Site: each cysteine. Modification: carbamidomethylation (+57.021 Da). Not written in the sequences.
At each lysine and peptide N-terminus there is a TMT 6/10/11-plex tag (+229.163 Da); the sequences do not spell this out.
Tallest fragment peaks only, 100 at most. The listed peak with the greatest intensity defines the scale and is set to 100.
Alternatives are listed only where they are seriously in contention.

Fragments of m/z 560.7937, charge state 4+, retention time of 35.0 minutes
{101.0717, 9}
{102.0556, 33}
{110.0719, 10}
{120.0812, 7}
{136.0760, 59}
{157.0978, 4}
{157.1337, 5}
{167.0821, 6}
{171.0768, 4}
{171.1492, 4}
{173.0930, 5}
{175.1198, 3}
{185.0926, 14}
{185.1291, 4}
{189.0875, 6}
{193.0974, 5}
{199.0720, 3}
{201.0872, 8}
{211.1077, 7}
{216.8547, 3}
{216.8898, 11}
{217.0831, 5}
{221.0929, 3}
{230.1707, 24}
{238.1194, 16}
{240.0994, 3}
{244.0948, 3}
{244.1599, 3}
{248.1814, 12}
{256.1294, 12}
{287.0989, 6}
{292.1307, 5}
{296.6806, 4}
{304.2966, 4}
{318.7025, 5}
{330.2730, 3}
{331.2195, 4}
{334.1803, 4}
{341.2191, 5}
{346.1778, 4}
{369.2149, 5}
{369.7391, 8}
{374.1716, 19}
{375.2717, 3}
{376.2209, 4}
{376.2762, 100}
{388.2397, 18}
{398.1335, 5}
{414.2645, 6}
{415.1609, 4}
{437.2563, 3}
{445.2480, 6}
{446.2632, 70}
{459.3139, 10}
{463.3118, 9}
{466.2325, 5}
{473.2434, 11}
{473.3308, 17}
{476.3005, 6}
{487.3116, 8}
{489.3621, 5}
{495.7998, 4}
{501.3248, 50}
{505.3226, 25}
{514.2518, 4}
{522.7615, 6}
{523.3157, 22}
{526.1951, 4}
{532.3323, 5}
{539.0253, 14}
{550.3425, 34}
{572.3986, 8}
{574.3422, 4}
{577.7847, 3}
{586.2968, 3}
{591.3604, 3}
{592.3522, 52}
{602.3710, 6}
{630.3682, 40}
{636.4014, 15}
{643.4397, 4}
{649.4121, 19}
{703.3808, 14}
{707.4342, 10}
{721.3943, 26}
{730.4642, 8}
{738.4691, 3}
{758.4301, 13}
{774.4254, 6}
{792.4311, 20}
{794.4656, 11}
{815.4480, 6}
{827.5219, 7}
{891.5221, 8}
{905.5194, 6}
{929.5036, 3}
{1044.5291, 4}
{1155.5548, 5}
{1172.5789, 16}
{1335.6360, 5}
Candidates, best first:
#1 TGLEQGNDAGYLAESEK, 99%
Elemental formula: C90[13C]8H156N22[15N]2O35
Error: +3.7 ppm
Matched intensity: 55%
Bond coverage: 15 of 16
Taxon: Rattus norvegicus
Measured neutral mass: 2239.146 Da
Interpreted peaks: 101.0717 imm(Q) | 102.0556 imm(E) | 136.0760 imm(Y) | 157.1337 int. LA-CO | 173.0930 int. AE-CO | 185.1291 int. LA | 189.0875 int. ES-CO | 193.0974 int. GY-CO | 199.0720 int. ES-H2O | 201.0872 int. AE | 217.0831 int. ES | 221.0929 int. GY | 230.1707 intact tag | 244.0948 int. DAG | 244.1599 y(2)-H2O++ | 287.0989 int. GND | 292.1307 int. AGY | 296.6806 y(3)++ | 331.2195 b(1) | 376.2762 y(1) | 388.2397 b(2) | 415.1609 int. QGND | 473.3308 a(3) | 487.3116 y(2)-H2O | 501.3248 b(3) | 505.3226 y(2) | 574.3422 y(3)-H2O | 592.3522 y(3) | 602.3710 a(4) | 630.3682 b(4) | 703.3808 y(4)-H2O | 721.3943 y(4) | 758.4301 b(5) | 774.4254 y(5)-H2O | 792.4311 y(5) | 815.4480 b(6) | 905.5194 y(6) | 929.5036 b(7) | 1044.5291 b(8) | 1155.5548 b(10)-NH3 | 1172.5789 b(10) | 1335.6360 b(11)

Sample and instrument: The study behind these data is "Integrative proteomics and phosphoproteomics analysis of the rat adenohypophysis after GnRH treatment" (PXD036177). The sample comes from Rattus norvegicus. Sample details: material: adenohypophysis; multiplexed conditions: negative control and GnRH (gonadorelin) treated. enzyme=trypsin. Mass spectrometer Q Exactive HF, fragmentation HCD.